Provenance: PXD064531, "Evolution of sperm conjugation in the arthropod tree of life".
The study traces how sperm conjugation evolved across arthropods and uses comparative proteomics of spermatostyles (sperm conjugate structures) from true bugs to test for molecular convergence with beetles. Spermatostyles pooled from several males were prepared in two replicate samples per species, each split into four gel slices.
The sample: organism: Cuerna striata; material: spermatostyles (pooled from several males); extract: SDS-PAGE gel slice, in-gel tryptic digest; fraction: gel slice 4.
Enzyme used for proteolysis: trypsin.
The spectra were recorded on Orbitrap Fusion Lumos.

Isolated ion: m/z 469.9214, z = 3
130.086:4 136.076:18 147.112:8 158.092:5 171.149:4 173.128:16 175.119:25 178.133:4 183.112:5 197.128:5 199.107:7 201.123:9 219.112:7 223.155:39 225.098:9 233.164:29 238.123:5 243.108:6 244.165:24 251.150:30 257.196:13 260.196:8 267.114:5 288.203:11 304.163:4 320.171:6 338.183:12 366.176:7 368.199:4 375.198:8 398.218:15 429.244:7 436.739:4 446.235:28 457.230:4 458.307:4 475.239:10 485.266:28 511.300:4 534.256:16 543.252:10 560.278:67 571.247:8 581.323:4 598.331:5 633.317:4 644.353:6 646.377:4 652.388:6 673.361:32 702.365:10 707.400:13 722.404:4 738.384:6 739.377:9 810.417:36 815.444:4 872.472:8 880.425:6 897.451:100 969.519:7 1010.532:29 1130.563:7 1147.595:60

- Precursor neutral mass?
  M = (m/z − 1.00728) × 3 = 1406.742 Da.

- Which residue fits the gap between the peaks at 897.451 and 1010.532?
  A gap of 113.081 fits leucine or isoleucine (L/I), residue mass 113.084.

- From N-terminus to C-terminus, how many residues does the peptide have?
  Residue count: 12.

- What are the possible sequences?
  FIHISHLNAAER
Posterior probability: 99%

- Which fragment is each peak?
  175.119: y1 +R, 304.163: y2 +E, 375.198: y3 +A, 446.235: y4 +A, 560.278: y5 +N, 673.361: y6 +L, 810.417: y7 +H, 897.451: y8 +S, 1010.532: y9 +I, 1147.595: y10 +H, 398.218: b3 +FIH, 511.300: b4 +I, 598.331: b5 +S, 368.199: b6++ +H, 158.092: y1-NH3, 543.252: y5-NH3, 880.425: y8-NH3, 1130.563: y10-NH3, 233.164: a2, 173.128: internal IS-CO, 183.112: internal IS-H2O, 201.123: internal IS, 223.155: internal IH-CO, 225.098: internal SH, 251.150: internal IH, 320.171: internal HIS-H2O, 338.183: internal HIS, 475.239: internal HISH

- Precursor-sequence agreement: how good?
  Calculation gives m/z 469.9212, hence an error of +0.3 ppm.

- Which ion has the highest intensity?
  Ion y8 is the peak at m/z 897.451: the last 8 residues (SHLNAAER), charge 1+.

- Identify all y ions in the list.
  y1, y2, y3, y4, y5, y6, y7, y8, y9 and y10.

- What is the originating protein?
  NADH dehydrogenase [ubiquinone] 1 alpha subcomplex subunit 9, mitochondrial (g.19242, A0A1B6FU20, Cuerna arida), residues 182 to 193.